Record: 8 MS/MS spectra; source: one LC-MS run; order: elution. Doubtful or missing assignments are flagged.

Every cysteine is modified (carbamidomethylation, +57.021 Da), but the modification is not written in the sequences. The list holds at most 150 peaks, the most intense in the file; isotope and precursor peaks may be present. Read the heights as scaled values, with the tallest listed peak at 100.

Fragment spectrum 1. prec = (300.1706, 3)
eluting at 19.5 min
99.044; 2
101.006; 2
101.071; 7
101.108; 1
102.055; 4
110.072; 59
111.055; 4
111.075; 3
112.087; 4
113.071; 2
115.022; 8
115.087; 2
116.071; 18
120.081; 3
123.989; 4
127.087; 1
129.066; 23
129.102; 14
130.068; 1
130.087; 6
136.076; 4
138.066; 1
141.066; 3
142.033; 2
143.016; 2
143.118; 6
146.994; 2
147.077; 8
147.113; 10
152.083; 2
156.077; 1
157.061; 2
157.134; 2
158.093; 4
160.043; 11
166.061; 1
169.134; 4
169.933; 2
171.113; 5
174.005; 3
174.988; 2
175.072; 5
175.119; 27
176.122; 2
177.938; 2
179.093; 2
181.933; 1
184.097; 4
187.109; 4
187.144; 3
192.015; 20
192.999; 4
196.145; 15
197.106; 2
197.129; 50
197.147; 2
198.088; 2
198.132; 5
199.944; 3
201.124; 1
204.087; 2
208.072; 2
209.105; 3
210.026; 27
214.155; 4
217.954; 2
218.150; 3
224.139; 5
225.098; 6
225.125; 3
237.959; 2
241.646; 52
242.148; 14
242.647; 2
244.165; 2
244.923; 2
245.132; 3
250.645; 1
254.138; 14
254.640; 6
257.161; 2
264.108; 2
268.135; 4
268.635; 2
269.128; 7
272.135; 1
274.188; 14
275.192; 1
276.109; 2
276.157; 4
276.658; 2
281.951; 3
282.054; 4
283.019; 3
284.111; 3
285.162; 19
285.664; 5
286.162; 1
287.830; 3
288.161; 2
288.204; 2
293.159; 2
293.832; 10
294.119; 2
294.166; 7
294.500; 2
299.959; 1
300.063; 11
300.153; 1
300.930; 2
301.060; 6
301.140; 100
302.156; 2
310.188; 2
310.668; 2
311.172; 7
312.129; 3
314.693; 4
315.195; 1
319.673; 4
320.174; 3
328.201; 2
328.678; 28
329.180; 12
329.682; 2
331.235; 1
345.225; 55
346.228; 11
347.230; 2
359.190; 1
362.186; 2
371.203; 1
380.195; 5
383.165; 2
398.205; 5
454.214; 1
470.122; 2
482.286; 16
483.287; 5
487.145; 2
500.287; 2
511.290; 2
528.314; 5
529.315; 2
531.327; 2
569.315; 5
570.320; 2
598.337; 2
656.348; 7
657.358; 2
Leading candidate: QISSHAVR at M+1 99%
Marked peaks: 101.071 [a1+], 110.072 [H immonium], 111.075 [H immonium iso1], 112.087 [R-NH3 immonium], 143.118 [int AV-CO], 147.077 [int SS-CO], 157.061 [int SS-H2O], 158.093 [y1-NH3+], 171.113 [int AV], 175.072 [int SS], 175.119 [y1+], 176.122 [y1+ iso1], 197.106 [int SH-CO], 201.124 [int IS], 209.105 [int HA], 214.155 [a2+], 224.139 [b2-H2O+], 225.098 [int SH], 225.125 [b2-NH3+], 241.646 [y4++], 242.148 [y4++ iso1], 242.647 [y4++ iso2], 257.161 [y2-NH3+], 268.135 [b5-H2O++], 268.635 [b5-H2O++ iso1], 274.188 [y2+], 275.192 [y2+ iso1], 276.157 [y5-H2O++], 276.658 [y5-H2O++ iso1], 285.162 [y5++], 285.664 [y5++ iso1], 286.162 [y5++ iso2], 293.832 [prec-H2O+++], 294.119 [int SSH-H2O], 294.166 [prec-H2O+++ iso1], 294.500 [prec-H2O+++ iso2], 311.172 [b3-H2O+], 312.129 [int SSH], 319.673 [y6-H2O++], 320.174 [y6-H2O++ iso1], 328.201 [y3-NH3+], 328.678 [y6++], 329.180 [y6++ iso1], 329.682 [y6++ iso2], 345.225 [y3+], 346.228 [y3+ iso1], 347.230 [y3+ iso2], 383.165 [int SSHA], 398.205 [b4-H2O+], 482.286 [y4+], 483.287 [y4+ iso1], 569.315 [y5+], 570.320 [y5+ iso1], 656.348 [y6+], 657.358 [y6+ iso1]

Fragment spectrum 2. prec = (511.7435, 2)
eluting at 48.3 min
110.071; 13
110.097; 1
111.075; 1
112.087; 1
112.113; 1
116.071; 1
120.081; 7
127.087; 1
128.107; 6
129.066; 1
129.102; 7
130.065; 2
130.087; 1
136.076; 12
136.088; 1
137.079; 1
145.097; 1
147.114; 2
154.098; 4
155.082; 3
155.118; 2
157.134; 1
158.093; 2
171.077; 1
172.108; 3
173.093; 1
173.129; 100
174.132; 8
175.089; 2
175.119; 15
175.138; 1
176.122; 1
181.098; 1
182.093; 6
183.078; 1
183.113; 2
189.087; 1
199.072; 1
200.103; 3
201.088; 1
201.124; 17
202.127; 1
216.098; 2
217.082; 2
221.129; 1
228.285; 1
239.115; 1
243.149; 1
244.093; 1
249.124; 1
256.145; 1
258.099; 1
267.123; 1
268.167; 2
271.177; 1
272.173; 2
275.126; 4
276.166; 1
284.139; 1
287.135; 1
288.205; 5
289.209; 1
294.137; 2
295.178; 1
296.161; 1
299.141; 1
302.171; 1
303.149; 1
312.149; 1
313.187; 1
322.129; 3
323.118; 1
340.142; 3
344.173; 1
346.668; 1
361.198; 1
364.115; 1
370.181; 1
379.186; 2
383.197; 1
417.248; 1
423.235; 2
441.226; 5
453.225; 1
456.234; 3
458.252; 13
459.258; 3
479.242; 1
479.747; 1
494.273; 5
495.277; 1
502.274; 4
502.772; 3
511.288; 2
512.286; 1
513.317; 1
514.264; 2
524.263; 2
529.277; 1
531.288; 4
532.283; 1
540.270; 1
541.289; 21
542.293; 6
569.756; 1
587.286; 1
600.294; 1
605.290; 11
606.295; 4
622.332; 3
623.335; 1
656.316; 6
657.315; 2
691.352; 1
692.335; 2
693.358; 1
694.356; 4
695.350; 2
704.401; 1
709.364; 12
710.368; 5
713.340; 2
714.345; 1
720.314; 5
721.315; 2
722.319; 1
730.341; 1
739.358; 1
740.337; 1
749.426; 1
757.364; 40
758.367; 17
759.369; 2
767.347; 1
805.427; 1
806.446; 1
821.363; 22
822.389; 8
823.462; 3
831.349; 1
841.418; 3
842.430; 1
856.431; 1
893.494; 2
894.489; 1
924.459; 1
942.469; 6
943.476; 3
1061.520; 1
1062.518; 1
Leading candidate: TVTDM[+15.9949]PWR at M+1 99%
Marked peaks: 112.087 [R-NH3 immonium], 158.093 [y1-NH3+], 173.129 [a2+], 174.132 [a2+ iso1], 175.119 [y1+], 175.138 [a2+ iso2], 176.122 [y1+ iso1], 183.113 [b2-H2O+], 189.087 [int TD-CO], 199.072 [int TD-H2O], 201.124 [b2+], 202.127 [b2+ iso1], 217.082 [int TD], 256.145 [int PW-CO], 284.139 [int PW], 302.171 [b3+], 303.149 [y4++], 344.173 [y2-NH3+], 361.198 [y2+], 364.115 [int TDM[+15.9949]], 441.226 [y3-NH3+], 458.252 [y3+], 459.258 [y3+ iso1], 479.242 [prec-CH4SO++], 479.747 [prec-CH4SO++ iso1], 541.289 [y4-CH4SO+], 542.293 [y4-CH4SO+ iso1], 605.290 [y4+], 606.295 [y4+ iso1], 656.316 [y5-CH4SO+], 657.315 [y5-CH4SO+ iso1], 720.314 [y5+], 721.315 [y5+ iso1], 722.319 [y5+ iso2], 757.364 [y6-CH4SO+], 758.367 [y6-CH4SO+ iso1], 759.369 [y6-CH4SO+ iso2], 821.363 [y6+], 856.431 [y7-CH4SO+]

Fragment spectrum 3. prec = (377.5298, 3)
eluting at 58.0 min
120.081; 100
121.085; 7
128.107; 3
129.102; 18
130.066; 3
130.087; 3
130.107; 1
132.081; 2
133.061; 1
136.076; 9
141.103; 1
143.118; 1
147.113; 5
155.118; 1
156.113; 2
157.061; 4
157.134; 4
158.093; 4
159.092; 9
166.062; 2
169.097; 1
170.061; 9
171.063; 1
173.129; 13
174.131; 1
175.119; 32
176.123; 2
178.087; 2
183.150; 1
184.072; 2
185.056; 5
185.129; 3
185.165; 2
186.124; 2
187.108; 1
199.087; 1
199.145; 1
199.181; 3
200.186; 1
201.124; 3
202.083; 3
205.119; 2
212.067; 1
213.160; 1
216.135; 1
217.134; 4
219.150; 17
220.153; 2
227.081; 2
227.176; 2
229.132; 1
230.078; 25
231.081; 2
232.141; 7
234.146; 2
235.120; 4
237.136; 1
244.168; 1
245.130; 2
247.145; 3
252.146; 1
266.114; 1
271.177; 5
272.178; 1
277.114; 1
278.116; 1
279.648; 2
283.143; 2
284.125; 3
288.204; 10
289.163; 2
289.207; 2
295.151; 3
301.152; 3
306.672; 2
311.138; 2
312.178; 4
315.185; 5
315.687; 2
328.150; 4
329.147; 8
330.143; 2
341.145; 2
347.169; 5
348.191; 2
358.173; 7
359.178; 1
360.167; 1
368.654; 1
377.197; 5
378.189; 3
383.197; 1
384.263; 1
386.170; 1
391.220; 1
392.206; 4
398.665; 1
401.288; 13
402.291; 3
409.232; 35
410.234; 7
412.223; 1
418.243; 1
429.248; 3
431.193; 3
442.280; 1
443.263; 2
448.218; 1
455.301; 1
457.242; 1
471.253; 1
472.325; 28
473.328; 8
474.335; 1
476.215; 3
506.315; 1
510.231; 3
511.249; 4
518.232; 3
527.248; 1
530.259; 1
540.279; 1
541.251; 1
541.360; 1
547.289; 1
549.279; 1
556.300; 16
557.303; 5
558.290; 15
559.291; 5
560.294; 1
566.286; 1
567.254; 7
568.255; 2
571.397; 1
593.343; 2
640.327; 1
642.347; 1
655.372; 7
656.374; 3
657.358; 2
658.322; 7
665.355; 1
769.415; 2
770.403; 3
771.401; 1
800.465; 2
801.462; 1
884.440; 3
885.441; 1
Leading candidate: FVN[+0.9840]NVFPHR 60%; or FVNN[+0.9840]VFPHR 35%
Marked peaks (top candidate): 120.081 [F immonium], 121.085 [F immonium iso1], 158.093 [y1-NH3+], 175.119 [y1+], 176.123 [y1+ iso1], 202.083 [int N[+0.9840]N-CO], 205.119 [y3++], 217.134 [int FP-CO], 219.150 [a2+], 220.153 [a2+ iso1], 229.132 [b2-H2O+], 230.078 [int N[+0.9840]N], 231.081 [int N[+0.9840]N iso1], 235.120 [int PH], 245.130 [int FP], 247.145 [b2+], 295.151 [y2-NH3+], 312.178 [y2+], 329.147 [int VN[+0.9840]N], 391.220 [y3-H2O+], 392.206 [y3-NH3+], 409.232 [y3+], 410.234 [y3+ iso1], 448.218 [a4+], 476.215 [b4+], 556.300 [y4+], 557.303 [y4+ iso1], 655.372 [y5+], 656.374 [y5+ iso1], 769.415 [y6+], 884.440 [y7+], 885.441 [y7+ iso1]

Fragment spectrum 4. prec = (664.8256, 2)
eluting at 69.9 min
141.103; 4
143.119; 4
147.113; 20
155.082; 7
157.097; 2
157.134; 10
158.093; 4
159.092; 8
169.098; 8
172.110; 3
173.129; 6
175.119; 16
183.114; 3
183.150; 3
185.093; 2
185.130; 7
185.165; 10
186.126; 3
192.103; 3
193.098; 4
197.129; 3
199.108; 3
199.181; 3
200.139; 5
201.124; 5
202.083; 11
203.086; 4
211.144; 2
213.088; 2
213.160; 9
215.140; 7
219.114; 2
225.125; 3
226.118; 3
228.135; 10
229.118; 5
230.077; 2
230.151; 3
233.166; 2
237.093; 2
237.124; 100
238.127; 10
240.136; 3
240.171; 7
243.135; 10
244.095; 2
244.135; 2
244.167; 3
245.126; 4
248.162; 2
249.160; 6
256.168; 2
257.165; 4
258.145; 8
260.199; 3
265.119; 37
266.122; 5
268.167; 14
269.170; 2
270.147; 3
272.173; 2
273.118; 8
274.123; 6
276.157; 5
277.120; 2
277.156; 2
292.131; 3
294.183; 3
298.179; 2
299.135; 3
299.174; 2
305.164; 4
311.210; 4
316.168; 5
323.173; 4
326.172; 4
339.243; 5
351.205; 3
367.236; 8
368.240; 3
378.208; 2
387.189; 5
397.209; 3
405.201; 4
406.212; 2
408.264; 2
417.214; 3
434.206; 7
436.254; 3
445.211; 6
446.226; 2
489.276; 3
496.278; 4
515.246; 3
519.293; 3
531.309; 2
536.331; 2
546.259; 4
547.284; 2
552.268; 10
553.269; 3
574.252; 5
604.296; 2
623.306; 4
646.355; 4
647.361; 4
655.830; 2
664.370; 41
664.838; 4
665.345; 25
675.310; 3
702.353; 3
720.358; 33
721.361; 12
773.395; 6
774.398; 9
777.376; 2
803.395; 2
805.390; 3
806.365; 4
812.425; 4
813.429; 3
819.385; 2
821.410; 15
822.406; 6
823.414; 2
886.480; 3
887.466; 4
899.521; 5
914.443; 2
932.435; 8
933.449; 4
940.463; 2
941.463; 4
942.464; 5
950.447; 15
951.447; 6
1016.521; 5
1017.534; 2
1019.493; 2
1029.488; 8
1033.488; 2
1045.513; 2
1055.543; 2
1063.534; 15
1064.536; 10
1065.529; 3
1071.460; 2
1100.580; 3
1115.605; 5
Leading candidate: TYIETPAFEEK at M+1 99%
Marked peaks: 141.103 [int PA-CO], 147.113 [y1+], 169.098 [int PA], 199.108 [int TP], 215.140 [int IE-CO], 219.114 [int AF], 225.125 [int IE-H2O], 237.124 [a2+], 238.127 [a2+ iso1], 243.135 [int IE], 244.135 [int IE iso1], 249.160 [int YI-CO], 258.145 [y2-H2O+], 265.119 [b2+], 266.122 [b2+ iso1], 270.147 [int TPA], 276.157 [y2+], 277.120 [int FE], 277.156 [int YI], 316.168 [int PAF], 387.189 [y3-H2O+], 405.201 [y3+], 417.214 [int TPAF], 445.211 [int PAFE], 552.268 [y4+], 553.269 [y4+ iso1], 574.252 [int PAFEE], 623.306 [y5+], 702.353 [y6-H2O+], 720.358 [y6+], 721.361 [y6+ iso1], 803.395 [y7-H2O+], 821.410 [y7+], 822.406 [y7+ iso1], 823.414 [y7+ iso2], 932.435 [y8-H2O+], 950.447 [y8+], 951.447 [y8+ iso1], 1063.534 [y9+], 1064.536 [y9+ iso1]

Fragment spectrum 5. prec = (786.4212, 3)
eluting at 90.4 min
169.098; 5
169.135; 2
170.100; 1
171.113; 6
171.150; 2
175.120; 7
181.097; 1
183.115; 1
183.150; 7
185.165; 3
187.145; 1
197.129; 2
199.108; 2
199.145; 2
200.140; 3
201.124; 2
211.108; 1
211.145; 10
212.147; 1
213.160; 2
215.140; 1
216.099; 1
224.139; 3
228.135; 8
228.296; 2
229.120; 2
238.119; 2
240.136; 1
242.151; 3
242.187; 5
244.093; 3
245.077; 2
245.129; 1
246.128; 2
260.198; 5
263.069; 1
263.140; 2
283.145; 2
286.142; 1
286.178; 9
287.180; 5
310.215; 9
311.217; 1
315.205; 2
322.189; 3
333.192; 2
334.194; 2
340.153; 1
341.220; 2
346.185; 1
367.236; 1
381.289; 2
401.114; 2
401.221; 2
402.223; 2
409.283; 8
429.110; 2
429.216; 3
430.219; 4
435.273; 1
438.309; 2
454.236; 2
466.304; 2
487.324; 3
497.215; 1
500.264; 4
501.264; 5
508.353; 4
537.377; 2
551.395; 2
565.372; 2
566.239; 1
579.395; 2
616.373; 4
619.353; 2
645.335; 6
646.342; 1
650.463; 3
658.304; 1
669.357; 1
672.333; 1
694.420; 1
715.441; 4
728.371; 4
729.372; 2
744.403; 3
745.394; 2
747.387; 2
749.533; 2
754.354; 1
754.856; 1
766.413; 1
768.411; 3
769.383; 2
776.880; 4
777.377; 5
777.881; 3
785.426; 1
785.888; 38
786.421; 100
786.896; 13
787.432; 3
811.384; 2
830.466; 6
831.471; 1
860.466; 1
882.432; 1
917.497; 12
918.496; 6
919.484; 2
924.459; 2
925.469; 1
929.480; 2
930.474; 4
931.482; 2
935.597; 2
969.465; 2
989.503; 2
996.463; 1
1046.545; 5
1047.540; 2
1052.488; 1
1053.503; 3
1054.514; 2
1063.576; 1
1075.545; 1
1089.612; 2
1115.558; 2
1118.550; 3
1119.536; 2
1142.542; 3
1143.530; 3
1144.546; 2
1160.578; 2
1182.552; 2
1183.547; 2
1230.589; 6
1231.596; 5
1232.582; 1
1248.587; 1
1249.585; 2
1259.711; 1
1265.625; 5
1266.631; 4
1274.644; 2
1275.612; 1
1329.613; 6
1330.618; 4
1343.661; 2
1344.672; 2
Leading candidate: IKPLVVVADM[+15.9949]NNESDVENIIK at M+1 98%
Marked peaks: 187.145 [y3++], 242.187 [b2+], 260.198 [y2+], 487.324 [y4+], 551.395 [b5+], 616.373 [y5+], 650.463 [b6+], 715.441 [y6+], 749.533 [b7+], 830.466 [y7+], 831.471 [y7+ iso1], 917.497 [y8+], 918.496 [y8+ iso1], 935.597 [b9+], 1046.545 [y9+], 1047.540 [y9+ iso1], 1160.578 [y10+], 1274.644 [y11+]

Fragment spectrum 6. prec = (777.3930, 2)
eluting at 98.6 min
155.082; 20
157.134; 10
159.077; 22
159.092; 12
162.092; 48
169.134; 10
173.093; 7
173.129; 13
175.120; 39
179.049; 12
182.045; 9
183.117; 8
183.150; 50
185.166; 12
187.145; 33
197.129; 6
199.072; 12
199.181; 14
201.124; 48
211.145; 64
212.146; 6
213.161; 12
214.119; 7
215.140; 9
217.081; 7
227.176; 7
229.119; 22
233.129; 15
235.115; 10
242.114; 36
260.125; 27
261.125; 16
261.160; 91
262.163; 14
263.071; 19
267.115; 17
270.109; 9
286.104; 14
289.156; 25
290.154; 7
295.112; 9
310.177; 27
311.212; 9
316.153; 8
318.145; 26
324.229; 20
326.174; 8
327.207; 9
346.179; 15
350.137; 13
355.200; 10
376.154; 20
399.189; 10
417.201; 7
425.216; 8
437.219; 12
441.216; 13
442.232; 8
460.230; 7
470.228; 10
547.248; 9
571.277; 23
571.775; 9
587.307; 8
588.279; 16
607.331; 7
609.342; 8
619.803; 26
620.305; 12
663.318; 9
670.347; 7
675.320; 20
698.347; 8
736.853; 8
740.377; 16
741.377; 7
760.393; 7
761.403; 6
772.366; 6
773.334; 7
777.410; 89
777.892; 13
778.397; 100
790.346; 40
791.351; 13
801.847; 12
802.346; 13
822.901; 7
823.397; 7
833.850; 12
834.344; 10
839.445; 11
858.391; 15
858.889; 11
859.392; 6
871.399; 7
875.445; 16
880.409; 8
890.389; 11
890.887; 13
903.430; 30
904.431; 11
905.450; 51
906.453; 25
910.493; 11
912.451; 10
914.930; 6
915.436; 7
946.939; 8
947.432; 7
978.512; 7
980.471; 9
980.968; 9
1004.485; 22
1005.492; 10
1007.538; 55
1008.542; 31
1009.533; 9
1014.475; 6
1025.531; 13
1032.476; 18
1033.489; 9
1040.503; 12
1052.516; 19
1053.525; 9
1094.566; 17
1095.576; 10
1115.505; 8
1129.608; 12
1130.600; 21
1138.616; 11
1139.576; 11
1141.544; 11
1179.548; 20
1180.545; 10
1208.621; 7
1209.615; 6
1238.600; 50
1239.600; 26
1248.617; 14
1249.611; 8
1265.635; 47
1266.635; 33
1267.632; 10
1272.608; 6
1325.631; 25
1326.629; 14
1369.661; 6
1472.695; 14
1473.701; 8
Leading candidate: [+26.0157]-VYGNSPAVMALSYR 85%
Marked peaks: 175.120 [y1+], 261.160 [a2+], 262.163 [a2+ iso1], 289.156 [b2+], 346.179 [b3+], 355.200 [int SPAV], 425.216 [y3+], 460.230 [b4+], 547.248 [b5+], 609.342 [y5+], 740.377 [y6+], 741.377 [y6+ iso1], 839.445 [y7+], 910.493 [y8+], 1007.538 [y9+], 1008.542 [y9+ iso1], 1094.566 [y10+], 1095.576 [y10+ iso1], 1208.621 [y11+], 1209.615 [y11+ iso1], 1248.617 [y12-NH3+], 1249.611 [y12-NH3+ iso1], 1265.635 [y12+], 1266.635 [y12+ iso1], 1267.632 [y12+ iso2]

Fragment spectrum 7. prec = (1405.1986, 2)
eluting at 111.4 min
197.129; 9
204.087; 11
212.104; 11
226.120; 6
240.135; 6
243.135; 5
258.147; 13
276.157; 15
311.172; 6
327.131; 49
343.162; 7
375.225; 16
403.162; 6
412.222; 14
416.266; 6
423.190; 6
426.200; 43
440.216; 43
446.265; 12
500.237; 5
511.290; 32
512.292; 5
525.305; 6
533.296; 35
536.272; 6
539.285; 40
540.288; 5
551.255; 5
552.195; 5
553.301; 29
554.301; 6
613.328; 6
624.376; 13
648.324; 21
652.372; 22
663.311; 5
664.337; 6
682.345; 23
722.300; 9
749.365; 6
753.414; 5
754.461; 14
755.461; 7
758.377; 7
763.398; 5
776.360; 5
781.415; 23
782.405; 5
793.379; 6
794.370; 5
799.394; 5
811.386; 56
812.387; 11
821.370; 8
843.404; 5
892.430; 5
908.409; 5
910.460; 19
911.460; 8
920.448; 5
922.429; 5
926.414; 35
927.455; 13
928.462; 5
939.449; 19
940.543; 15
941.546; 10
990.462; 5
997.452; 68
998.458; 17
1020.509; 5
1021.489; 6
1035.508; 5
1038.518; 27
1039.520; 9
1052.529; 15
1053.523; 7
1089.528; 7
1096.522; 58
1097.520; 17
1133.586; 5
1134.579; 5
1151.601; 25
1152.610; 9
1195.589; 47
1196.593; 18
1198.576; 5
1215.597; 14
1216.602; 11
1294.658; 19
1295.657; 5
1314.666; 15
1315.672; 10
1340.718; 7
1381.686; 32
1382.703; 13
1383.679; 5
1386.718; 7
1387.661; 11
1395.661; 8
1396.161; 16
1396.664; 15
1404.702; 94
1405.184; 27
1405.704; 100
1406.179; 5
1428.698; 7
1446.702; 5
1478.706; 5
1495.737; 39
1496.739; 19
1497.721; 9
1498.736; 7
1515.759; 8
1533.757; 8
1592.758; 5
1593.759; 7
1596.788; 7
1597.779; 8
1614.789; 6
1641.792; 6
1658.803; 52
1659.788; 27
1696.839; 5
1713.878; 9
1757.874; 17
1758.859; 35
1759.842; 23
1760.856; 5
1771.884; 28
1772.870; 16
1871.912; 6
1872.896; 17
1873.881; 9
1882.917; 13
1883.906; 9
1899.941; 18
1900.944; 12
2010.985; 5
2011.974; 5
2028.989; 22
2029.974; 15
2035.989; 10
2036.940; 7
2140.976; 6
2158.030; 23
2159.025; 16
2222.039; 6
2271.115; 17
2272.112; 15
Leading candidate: VPNDILEEQLYNSVVVADYDSAVEK 99%
Marked peaks: 197.129 [b2+], 212.104 [int PN], 243.135 [int LE], 258.147 [y2-H2O+], 276.157 [y2+], 311.172 [b3+], 327.131 [int PND], 343.162 [int NDI], 375.225 [y3+], 426.200 [b4+], 440.216 [int PNDI], 446.265 [y4+], 500.237 [int LEEQ], 511.290 [a5+], 512.292 [a5+ iso1], 533.296 [y5+], 539.285 [b5+], 540.288 [b5+ iso1], 553.301 [int PNDIL], 554.301 [int PNDIL iso1], 624.376 [a6+], 648.324 [y6+], 652.372 [b6+], 682.345 [y13-H2O++], 753.414 [a7+], 763.398 [b7-H2O+], 781.415 [b7+], 793.379 [y7-H2O+], 811.386 [y7+], 812.387 [y7+ iso1], 908.409 [y8-H2O+], 910.460 [b8+], 911.460 [b8+ iso1], 926.414 [y8+], 997.452 [y9+], 998.458 [y9+ iso1], 1020.509 [b9-H2O+], 1021.489 [b9-NH3+], 1038.518 [b9+], 1039.520 [b9+ iso1], 1096.522 [y10+], 1097.520 [y10+ iso1], 1133.586 [b10-H2O+], 1134.579 [b10-NH3+], 1151.601 [b10+], 1152.610 [b10+ iso1], 1195.589 [y11+], 1196.593 [y11+ iso1], 1294.658 [y12+], 1295.657 [y12+ iso1], 1314.666 [b11+], 1315.672 [b11+ iso1], 1381.686 [y13+], 1428.698 [b12+], 1478.706 [y14-NH3+], 1495.737 [y14+], 1496.739 [y14+ iso1], 1497.721 [b13-H2O+], 1498.736 [b13-H2O+ iso1], 1596.788 [b14-H2O+], 1597.779 [b14-NH3+], 1658.803 [y15+], 1696.839 [b15-NH3+], 1713.878 [b15+], 1771.884 [y16+], 1882.917 [y17-NH3+], 1883.906 [y17-NH3+ iso1], 1899.941 [y17+], 1900.944 [y17+ iso1], 2010.985 [y18-H2O+], 2011.974 [y18-H2O+ iso1], 2028.989 [y18+], 2158.030 [y19+], 2159.025 [y19+ iso1], 2271.115 [y20+], 2272.112 [y20+ iso1]

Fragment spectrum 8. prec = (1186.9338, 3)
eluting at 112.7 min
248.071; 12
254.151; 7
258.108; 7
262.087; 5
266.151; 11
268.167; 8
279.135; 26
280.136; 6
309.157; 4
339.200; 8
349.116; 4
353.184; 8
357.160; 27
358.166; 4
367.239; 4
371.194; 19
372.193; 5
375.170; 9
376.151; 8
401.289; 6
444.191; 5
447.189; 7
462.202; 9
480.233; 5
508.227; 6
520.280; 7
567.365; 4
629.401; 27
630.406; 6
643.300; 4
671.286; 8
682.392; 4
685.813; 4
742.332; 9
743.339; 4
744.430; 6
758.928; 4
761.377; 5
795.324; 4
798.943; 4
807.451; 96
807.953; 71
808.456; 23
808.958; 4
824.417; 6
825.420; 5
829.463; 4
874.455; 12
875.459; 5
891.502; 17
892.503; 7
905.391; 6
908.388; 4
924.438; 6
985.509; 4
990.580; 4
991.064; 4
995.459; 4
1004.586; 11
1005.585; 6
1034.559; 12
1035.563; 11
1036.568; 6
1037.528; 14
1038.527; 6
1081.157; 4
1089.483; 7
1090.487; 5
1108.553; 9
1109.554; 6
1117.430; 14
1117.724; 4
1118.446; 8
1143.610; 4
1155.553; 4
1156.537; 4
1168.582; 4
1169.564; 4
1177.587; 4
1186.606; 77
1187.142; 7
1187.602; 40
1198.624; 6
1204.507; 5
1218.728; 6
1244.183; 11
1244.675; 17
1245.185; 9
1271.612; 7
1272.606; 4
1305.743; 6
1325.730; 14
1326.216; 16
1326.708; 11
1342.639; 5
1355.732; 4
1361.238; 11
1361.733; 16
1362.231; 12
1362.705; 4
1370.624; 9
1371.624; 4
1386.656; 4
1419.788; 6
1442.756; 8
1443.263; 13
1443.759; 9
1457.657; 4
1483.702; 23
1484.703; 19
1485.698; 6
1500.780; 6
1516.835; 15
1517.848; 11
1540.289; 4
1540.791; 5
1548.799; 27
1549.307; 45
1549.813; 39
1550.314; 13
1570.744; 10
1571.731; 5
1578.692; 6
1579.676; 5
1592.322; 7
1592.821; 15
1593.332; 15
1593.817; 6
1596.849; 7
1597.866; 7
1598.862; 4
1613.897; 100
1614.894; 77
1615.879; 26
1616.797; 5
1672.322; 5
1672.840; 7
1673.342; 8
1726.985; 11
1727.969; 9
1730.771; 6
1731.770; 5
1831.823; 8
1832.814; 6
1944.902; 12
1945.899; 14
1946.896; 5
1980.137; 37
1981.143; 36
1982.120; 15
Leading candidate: LTCSPDYAYGQQGHPGVIPPNSTLIFDVELLR at M+1 99%
Marked peaks: 248.071 [int CS], 254.151 [int PGV], 262.087 [int TC], 309.157 [int PPN], 357.160 [b3-H2O+], 358.166 [b3-H2O+ iso1], 367.239 [int PGVI], 375.170 [b3+], 376.151 [int PDY], 401.289 [y3+], 444.191 [b4-H2O+], 447.189 [int PDYA], 462.202 [b4+], 629.401 [y5+], 630.406 [y5+ iso1], 744.430 [y6+], 758.928 [y13++], 798.943 [y14-NH3++], 807.451 [y14++], 807.953 [y14++ iso1], 808.456 [y14++ iso2], 808.958 [y14++ iso3], 891.502 [y7+], 892.503 [y7+ iso1], 908.388 [b8+], 990.580 [y18++], 1004.586 [y8+], 1005.585 [y8+ iso1], 1186.606 [prec+++], 1218.728 [y10+], 1244.183 [y23++], 1244.675 [y23++ iso1], 1245.185 [y23++ iso2], 1305.743 [y11+], 1325.730 [y24++], 1361.238 [y25++], 1361.733 [y25++ iso1], 1362.231 [y25++ iso2], 1419.788 [y12+], 1442.756 [y26++], 1443.263 [y26++ iso1], 1443.759 [y26++ iso2], 1516.835 [y13+], 1517.848 [y13+ iso1], 1540.289 [y28-NH3++], 1540.791 [y28-NH3++ iso1], 1548.799 [y28++], 1549.307 [y28++ iso1], 1549.813 [y28++ iso2], 1550.314 [y28++ iso3], 1570.744 [b29-NH3++], 1578.692 [b14+], 1592.322 [y29++], 1592.821 [y29++ iso1], 1593.332 [y29++ iso2], 1596.849 [y14-NH3+], 1597.866 [y14-NH3+ iso1], 1598.862 [y14-NH3+ iso2], 1613.897 [y14+], 1614.894 [y14+ iso1], 1672.322 [y30++], 1726.985 [y15+], 1831.823 [b17+], 1832.814 [b17+ iso1], 1944.902 [b18+], 1945.899 [b18+ iso1], 1946.896 [b18+ iso2], 1980.137 [y18+], 1981.143 [y18+ iso1]

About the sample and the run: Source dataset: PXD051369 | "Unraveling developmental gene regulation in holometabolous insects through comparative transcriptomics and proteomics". Taxon: Bombyx mori. Developmental time course of the silkworm Bombyx mori covering egg, larval, pupal and adult stages, profiled by paired proteomics and 3' RNA-seq from the same whole-animal samples. Five pooled replicates per timepoint were measured by label-free single-shot proteomics to characterise stage-specific protein dynamics and compare them with transcripts and with Drosophila melanogaster. Sample details: material: whole animal; time: pupa, day 3 post-pupation; stage: pupa. Peptides were produced with trypsin as the protease. Instrument: Orbitrap Exploris 480; fragmentation: HCD.